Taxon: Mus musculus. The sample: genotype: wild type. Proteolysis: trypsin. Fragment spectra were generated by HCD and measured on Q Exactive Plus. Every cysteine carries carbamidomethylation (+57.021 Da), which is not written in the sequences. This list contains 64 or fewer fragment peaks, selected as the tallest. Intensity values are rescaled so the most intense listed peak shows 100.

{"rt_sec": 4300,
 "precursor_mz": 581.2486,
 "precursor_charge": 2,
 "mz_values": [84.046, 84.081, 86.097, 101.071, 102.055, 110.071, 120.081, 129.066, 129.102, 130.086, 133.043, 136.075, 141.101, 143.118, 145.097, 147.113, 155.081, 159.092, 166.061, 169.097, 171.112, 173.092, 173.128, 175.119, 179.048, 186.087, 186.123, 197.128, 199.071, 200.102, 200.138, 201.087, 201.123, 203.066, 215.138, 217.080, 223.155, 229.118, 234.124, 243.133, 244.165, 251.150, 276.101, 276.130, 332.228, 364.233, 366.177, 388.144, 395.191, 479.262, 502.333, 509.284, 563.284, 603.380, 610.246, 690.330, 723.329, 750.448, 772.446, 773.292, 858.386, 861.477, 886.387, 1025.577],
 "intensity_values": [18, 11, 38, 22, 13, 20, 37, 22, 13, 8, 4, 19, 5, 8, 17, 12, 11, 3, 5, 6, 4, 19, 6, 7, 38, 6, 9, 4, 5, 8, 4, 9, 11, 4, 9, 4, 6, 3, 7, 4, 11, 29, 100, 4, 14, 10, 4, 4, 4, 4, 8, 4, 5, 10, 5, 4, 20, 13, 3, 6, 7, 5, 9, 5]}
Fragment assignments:
179.048 → y_1 +C
276.101 → y_2 +P
251.150 → b_2 +LH
364.233 → b_3 +L
479.262 → b_4 +D
723.329 → b_6 +ED
886.387 → b_7 +Y
223.155 → a_2
366.177 → int. HLD
84.046 → immonium E-18
86.097 → immonium L/I
102.055 → immonium E
110.071 → immonium H
133.043 → immonium C(cam)
136.075 → immonium Y
Peptide candidates:
1) LHLDEDYPC - almost certain
PTMs: only the fixed ones; Molecular formula: C50H72N12O18S; Calculated monoisotopic mass: 1160.4808 Da; Precursor mass error: +1.6 ppm; Matched intensity: 44%; Backbone bonds with an ion: 6 of 8; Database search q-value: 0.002; Observed mass: 1160.483 Da; Specificity: one end was not made by the enzyme; Order not fixed by the main ion series: L1-H2, E5-D6